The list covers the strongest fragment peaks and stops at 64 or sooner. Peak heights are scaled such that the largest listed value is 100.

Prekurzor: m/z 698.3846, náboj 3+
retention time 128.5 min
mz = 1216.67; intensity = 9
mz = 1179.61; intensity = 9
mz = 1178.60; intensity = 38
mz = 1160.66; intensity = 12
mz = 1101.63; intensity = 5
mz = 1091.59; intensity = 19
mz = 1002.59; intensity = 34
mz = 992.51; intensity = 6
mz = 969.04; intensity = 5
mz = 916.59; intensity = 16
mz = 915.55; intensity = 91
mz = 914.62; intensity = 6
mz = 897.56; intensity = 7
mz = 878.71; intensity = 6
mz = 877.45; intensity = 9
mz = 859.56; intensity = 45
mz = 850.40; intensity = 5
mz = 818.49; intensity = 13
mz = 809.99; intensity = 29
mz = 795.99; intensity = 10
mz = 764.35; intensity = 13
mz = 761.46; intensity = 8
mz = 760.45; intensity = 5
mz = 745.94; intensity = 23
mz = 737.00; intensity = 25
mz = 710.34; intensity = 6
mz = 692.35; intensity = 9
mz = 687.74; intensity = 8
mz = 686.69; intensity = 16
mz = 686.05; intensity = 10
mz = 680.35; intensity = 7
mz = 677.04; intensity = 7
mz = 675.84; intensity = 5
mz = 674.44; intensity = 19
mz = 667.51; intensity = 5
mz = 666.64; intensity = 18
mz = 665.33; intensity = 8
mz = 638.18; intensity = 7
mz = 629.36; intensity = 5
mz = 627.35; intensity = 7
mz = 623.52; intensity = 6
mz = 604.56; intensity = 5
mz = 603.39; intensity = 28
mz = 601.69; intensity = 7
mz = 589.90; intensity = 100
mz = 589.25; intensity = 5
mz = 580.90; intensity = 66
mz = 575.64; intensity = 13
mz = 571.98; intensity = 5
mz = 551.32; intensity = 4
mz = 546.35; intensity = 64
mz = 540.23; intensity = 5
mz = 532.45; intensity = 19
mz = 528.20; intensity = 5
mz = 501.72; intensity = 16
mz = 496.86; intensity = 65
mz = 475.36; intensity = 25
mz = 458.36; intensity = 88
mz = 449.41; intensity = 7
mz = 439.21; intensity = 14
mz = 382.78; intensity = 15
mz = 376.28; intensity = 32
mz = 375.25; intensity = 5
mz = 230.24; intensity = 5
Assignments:
m/z 376.28: y1 +K[TMT6plex]
m/z 475.36: y2 +V
m/z 603.39: y3 +Q
m/z 674.44: y4 +A
m/z 761.46: y5 +S
m/z 818.49: y6 +G
m/z 915.55: y7 +P
m/z 458.36: y7^2
m/z 1002.59: y8 +S
m/z 501.72: y8^2
m/z 1101.63: y9 +V
m/z 551.32: y9^2
m/z 1216.67: y10 +D
m/z 665.33: y11^2 +I
m/z 540.23: b2 +[TMT6plex]-YF
m/z 627.35: b3 +S
m/z 764.35: b4 +H
m/z 382.78: b4^2
m/z 877.45: b5 +I
m/z 439.21: b5^2
m/z 992.51: b6 +D
m/z 496.86: b6^2
m/z 1091.59: b7 +V
m/z 546.35: b7^2
m/z 1178.60: b8 +S
m/z 589.90: b8^2
m/z 710.34: b11^2 +PGS
m/z 745.94: b12^2 +A
m/z 809.99: b13^2 +Q
m/z 859.56: b14^2 +V
m/z 897.56: y7-H2O
m/z 449.41: y7-H2O^2
m/z 1160.66: b8-H2O
m/z 580.90: b8-H2O^2
m/z 629.36: b9-H2O^2
m/z 737.00: b12-H2O^2
m/z 692.35: prec-H2O^3
m/z 604.56: y3+i
m/z 916.59: y7+i
m/z 1179.61: b8+i
Peptide call: [TMT6plex]-YFSHIDVSPGSAQVK[TMT6plex] 0.99
Modified residues: a TMT 6/10/11-plex tag on the N-terminus and a TMT 6/10/11-plex tag on K15 | Error: -1.9 ppm | Backbone bonds with an ion: 13 of 14 | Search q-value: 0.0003 | Order not fixed by the main ion series: Y1-F2

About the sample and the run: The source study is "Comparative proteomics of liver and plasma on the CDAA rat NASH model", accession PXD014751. Organism: Rattus norvegicus. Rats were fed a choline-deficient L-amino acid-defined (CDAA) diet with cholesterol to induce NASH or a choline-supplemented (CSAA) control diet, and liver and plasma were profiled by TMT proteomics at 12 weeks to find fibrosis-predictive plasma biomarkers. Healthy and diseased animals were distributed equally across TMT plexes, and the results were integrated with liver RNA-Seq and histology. Sample details: strain: Han Wistar (RjHan:WI); time: 12 weeks on diet; diet: CDAA and CSAA animals mixed in one TMT plex. The digesting enzyme was trypsin. Spectra were recorded on Orbitrap Fusion Lumos using CID fragmentation. Fragment m/z values are accurate only to about 0.5.